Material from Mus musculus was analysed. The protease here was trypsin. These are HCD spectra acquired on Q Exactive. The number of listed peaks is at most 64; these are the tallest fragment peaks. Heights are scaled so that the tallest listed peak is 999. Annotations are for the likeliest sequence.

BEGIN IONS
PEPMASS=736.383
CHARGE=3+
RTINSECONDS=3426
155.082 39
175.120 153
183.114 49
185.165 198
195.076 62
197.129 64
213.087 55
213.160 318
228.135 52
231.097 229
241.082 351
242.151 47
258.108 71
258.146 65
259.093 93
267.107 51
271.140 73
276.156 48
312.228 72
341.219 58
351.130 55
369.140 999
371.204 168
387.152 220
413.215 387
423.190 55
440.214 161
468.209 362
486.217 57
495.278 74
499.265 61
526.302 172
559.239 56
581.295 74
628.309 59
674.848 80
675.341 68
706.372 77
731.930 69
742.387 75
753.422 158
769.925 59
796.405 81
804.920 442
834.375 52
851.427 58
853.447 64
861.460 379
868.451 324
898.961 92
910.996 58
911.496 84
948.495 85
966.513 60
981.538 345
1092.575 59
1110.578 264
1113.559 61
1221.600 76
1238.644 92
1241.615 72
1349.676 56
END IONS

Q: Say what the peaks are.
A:
* 185.165 = internal-VI-CO
* 213.160 = internal-VI
* 228.135 = internal-QV
* 231.097 = a2
* 241.082 = b2-H2O
* 258.108 = internal-EQ
* 258.146 = y2-H2O
* 259.093 = b2
* 267.107 = internal-HE
* 276.156 = y2
* 341.219 = internal-QVI
* 369.140 = b3-H2O
* 371.204 = internal-K(gg)Q
* 387.152 = b3
* 413.215 = y3
* 468.209 = b4-H2O
* 486.217 = b4
* 499.265 = internal-K(gg)QQ
* 526.302 = y4
* 581.295 = b5-H2O
* 628.309 = internal-K(gg)QQE
* 674.848 = y11-H2O^2
* 675.341 = y11-NH3^2
* 753.422 = y6
* 796.405 = y12-NH3^2
* 804.920 = y12^2
* 851.427 = y7-NH3
* 861.460 = y13^2
* 868.451 = y7
* 910.996 = y14^2
* 911.496 = y14^2 13C
* 981.538 = y8
* 1092.575 = y9-H2O
* 1110.578 = y9
* 1221.600 = y10-NH3
* 1238.644 = y10
* 1349.676 = y11-NH3

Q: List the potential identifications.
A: EEQVIK(gg)QQELDNLLHEK (99%)

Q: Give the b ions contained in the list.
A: b2, b3 and b4.

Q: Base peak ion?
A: The ion b3-H2O accounts for m/z 369.140: the first 3 residues (EEQ), charge 1+ after loss of water.